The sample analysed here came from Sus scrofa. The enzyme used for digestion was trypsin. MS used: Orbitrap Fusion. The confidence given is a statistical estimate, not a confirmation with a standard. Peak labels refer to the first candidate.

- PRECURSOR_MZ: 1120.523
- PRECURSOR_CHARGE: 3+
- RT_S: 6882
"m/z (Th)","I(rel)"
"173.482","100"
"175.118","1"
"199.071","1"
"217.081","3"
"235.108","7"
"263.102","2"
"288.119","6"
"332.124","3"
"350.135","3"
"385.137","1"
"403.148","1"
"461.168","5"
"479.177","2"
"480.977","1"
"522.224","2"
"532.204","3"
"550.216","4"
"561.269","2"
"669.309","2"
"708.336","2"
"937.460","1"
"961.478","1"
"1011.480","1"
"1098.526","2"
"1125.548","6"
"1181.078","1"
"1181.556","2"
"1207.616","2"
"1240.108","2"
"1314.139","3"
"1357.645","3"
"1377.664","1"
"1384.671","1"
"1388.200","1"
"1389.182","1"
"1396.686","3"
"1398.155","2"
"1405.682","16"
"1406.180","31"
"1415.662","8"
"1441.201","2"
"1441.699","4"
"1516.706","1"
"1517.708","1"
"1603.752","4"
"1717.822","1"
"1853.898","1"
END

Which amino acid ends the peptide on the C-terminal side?
Arginine [R].

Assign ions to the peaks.
175.118 = y1 +R; 522.224 = y4 +C(+58.01)SV; 669.309 = y5 +F; 1011.480 = y8 +TQL; 1098.526 = y9 +S; 1415.662 = y12 +PGY; 708.336 = y12(2+); 1516.706 = y13 +T; 1603.752 = y14 +S; 1853.898 = y16 +HI; 1125.548 = y20(2+); 1240.108 = y22(2+) +TQ; 1405.682 = y25(2+) +PSF; 1441.201 = y26(2+) +A; 263.102 = b2 +DF; 350.135 = b3 +S; 479.177 = b4 +E; 550.216 = b5 +A; 1181.078 = y21-17(2+); 1396.686 = y25-18(2+); 332.124 = b3-18; 461.168 = b4-18; 532.204 = b5-18; 235.108 = a2; 288.119 = internal SEA; 561.269 = internal PSFTQ; 1406.180 = y25(2+) iso1; 1441.699 = y26(2+) iso1; 1517.708 = y13 iso1

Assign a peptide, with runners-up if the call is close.
DFSEAPSFTQPLADHISTPGYSTQLFC(+58.01)SVR
Assignment confidence: 99%